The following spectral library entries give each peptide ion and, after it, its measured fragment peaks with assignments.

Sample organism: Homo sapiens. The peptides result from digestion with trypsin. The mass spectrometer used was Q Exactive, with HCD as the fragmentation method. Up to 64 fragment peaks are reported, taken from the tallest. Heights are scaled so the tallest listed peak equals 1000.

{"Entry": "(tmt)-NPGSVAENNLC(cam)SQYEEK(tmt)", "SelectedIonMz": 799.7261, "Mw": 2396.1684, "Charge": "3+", "peaks": [[133.043, 77, "imm. C(cam)"], [136.076, 76, "imm. Y"], [201.087, 116, "int. AE"], [216.098, 90, "int. SQ"], [226.082, 82, "int. EN-H2O"], [229.093, 110, "int. NN"], [230.170, 717, "whole tag"], [242.150, 126], [244.092, 88, "int. EN"], [316.218, 133, "a1"], [323.099, 109], [327.130, 90], [333.692, 148], [342.697, 99], [344.213, 685, "b1"], [345.140, 79], [351.168, 78], [359.213, 116], [373.181, 329], [376.128, 75, "int. C(cam)SQ"], [376.276, 888, "y1"], [378.216, 97], [408.700, 341], [487.308, 90, "y2-H2O"], [498.287, 151, "b3"], [505.318, 1000, "y2"], [547.293, 447], [548.263, 90], [556.779, 280], [557.325, 77, "a4"], [567.309, 208, "b4-H2O"], [585.319, 579, "b4"], [604.812, 76], [606.366, 685], [613.322, 143], [616.351, 167, "y3-H2O"], [634.360, 692, "y3"], [656.392, 185, "a5"], [666.378, 127, "b5-H2O"], [684.388, 750, "b5"], [719.449, 441], [727.348, 83], [745.357, 463], [755.424, 545, "b6"], [797.424, 583, "y4"], [816.394, 884], [820.498, 286], [884.467, 486, "b7"], [901.486, 150], [908.456, 115, "y5-NH3"], [911.462, 89], [925.483, 114, "y5"], [929.477, 623], [931.535, 103], [948.558, 122], [998.510, 238, "b8"], [1012.514, 289, "y6"], [1042.562, 280], [1063.591, 101], [1112.552, 309, "b9"], [1164.628, 214], [1170.620, 86], [1172.543, 315, "y7"], [1225.635, 116, "b10"]]}
Assignment confidence: almost certain, 99%

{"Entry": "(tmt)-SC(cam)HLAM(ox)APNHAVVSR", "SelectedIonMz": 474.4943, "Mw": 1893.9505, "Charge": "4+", "peaks": [[136.076, 26], [138.055, 32], [158.093, 102, "y1-NH3"], [171.113, 28, "int. AV"], [175.119, 328, "y1"], [191.085, 23, "int. AM(ox)-CO"], [209.104, 29, "int. HA"], [212.103, 61, "int. PN"], [219.080, 36, "int. AM(ox)"], [230.113, 26], [230.170, 291, "whole tag"], [245.124, 81, "y2-NH3"], [248.181, 189], [273.212, 34], [293.652, 696], [307.649, 211, "b3(2+)"], [317.202, 88, "b1"], [331.218, 63], [332.135, 26], [334.229, 24], [334.695, 78, "y6(2+)"], [338.182, 75], [344.193, 26, "y3-NH3"], [350.193, 74], [358.229, 73], [359.212, 138], [361.218, 78, "y3"], [364.192, 129, "b4(2+)"], [376.276, 120], [399.710, 179, "b5(2+)"], [419.545, 21], [421.240, 67], [431.729, 67, "y8-NH3(2+)"], [440.244, 89, "y8(2+)"], [441.228, 71], [442.263, 1000], [449.237, 119, "a2"], [460.288, 296, "y4"], [467.252, 35, "y9-NH3(2+)"], [476.747, 56], [477.232, 231, "b2"], [508.747, 27, "b7(2+)"], [523.280, 30], [525.315, 118], [531.325, 275, "y5"], [539.305, 64], [541.309, 22], [552.799, 24], [584.361, 29], [586.297, 147, "a3"], [603.301, 32], [614.291, 329, "b3"], [638.369, 61], [668.384, 75, "y6"], [725.391, 23], [726.393, 59], [727.386, 31], [791.407, 30], [793.419, 21], [798.415, 27, "b5"], [879.483, 111, "y8"], [881.453, 21, "b6-CH4SO"], [950.513, 29, "y9"], [1373.198, 21]]}
Assignment confidence: almost certain, 99%